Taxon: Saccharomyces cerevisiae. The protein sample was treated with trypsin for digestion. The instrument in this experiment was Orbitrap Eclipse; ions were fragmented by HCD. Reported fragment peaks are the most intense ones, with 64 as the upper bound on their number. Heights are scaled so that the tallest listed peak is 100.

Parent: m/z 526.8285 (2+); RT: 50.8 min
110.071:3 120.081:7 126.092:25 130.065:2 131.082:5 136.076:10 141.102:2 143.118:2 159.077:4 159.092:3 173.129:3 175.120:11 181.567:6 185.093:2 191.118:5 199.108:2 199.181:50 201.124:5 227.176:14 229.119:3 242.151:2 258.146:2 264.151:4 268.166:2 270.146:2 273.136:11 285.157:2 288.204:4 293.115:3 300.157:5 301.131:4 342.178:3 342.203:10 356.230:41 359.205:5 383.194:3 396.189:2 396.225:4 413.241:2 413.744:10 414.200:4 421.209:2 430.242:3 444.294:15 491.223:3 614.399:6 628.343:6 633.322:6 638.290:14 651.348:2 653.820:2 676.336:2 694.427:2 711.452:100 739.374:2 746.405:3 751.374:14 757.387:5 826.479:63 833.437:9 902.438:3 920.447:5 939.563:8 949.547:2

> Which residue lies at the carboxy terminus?
It is arginine (R).

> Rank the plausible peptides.
1. IIDPK(+42.01)GVIR [99%]

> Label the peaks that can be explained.
126.092 Imm-K(ac)-NH3, 143.118 Imm-K(ac), 175.120 y1, 199.181 a2, 201.124 ID-CO internal, 227.176 b2, 229.119 ID internal, 268.166 PK(+42.01) internal, 288.204 y2, 342.203 b3, 356.230 y6 2+, 383.194 DPK(+42.01) internal, 413.744 y7 2+, 444.294 y4, 614.399 y5, 694.427 y6-NH3, 711.452 y6, 826.479 y7, 939.563 y8